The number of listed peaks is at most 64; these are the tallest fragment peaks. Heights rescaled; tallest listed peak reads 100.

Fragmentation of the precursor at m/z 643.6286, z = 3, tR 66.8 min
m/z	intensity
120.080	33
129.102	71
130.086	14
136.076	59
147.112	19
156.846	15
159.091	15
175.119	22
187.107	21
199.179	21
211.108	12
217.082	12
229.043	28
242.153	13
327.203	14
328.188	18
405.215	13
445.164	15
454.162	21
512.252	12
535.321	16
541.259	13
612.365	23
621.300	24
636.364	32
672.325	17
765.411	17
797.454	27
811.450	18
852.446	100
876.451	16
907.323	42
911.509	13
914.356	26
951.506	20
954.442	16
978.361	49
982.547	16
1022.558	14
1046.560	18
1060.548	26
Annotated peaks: 120.080 (immonium F) | 129.102 (y(1)-H2O) | 130.086 (y(1)-NH3) | 136.076 (immonium Y) | 147.112 (y(1)) | 187.107 (int VS) | 217.082 (int SE) | 405.215 (y(3)-NH3) | 445.164 (b(8)-H2O²⁺) | 454.162 (b(8)²⁺) | 535.321 (y(4)) | 636.364 (y(5)) | 765.411 (y(6)) | 852.446 (y(7)) | 907.323 (b(8)) | 914.356 (b(9)-CH4SO) | 951.506 (y(8)) | 978.361 (b(9)) | 1022.558 (y(9))
Interpretation: YHM[Oxidation]DASGEAVSETLQFK (confidence 90%)
Molecular formula: C83H125N21O30S; Calculated monoisotopic mass: 1927.8622 Da; Mass error: +0.9 ppm; Cleavages seen: 7 of 16; Protein's organism: Homo sapiens; Observed mass: 1927.864 Da; Residues the ladder does not order: Y1-E8, L14-F16

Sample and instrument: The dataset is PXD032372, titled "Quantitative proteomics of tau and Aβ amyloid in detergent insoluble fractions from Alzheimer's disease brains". Sample species: Homo sapiens. Sample details: material: frontal cortex; clinical group: Alzheimer's disease. Proteolysis was carried out with trypsin. Mass spectrometer: Orbitrap Eclipse. Fragmentation method: HCD.